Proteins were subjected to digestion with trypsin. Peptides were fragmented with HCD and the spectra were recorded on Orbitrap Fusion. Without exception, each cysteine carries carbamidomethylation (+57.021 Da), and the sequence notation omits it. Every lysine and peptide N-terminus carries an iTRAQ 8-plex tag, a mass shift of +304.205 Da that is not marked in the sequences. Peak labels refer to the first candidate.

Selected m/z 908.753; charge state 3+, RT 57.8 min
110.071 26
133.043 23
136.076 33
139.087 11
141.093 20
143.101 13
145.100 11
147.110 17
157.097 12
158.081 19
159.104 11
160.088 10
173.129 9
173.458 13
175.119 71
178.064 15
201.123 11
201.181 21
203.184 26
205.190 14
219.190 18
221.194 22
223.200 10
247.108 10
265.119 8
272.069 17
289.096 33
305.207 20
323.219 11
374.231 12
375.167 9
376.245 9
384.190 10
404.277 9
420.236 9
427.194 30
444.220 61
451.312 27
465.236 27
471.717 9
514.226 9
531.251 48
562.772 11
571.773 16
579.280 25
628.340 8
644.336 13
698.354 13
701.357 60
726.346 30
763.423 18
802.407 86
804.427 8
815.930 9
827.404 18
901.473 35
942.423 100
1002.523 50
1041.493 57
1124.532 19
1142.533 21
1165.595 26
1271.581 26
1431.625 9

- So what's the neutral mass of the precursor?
  M = (m/z − 1.00728) × 3 = 2723.237 Da.

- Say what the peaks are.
  133.04 -> immonium C(cam) | 136.08 -> immonium Y | 173.13 -> internal VT-28 | 175.12 -> y(1) | 201.12 -> internal VT | 247.11 -> internal YT-18 | 265.12 -> internal YT | 289.10 -> internal CQ | 427.19 -> y(4)-17 | 444.22 -> y(4) | 465.24 -> b(1) | 514.23 -> y(5)-17 | 531.25 -> y(5) | 579.28 -> b(2) | 644.34 -> y(6) | 698.35 -> a(3) | 701.36 -> y(7) | 726.35 -> b(3) | 802.41 -> y(8) | 827.40 -> b(4) | 901.47 -> y(9) | 942.42 -> b(5) | 1002.52 -> y(10) | 1041.49 -> b(6) | 1124.53 -> b(7)-18 | 1142.53 -> b(7) | 1165.60 -> y(11) | 1271.58 -> b(8) | 1431.63 -> b(9)

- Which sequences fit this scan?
  CNFTDVTECQYTVTGLSPGDR
Certainty: confident

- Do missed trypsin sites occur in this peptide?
  None were missed.

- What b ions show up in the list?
  b1, b2, b3, b4, b5, b6, b7, b8 and b9.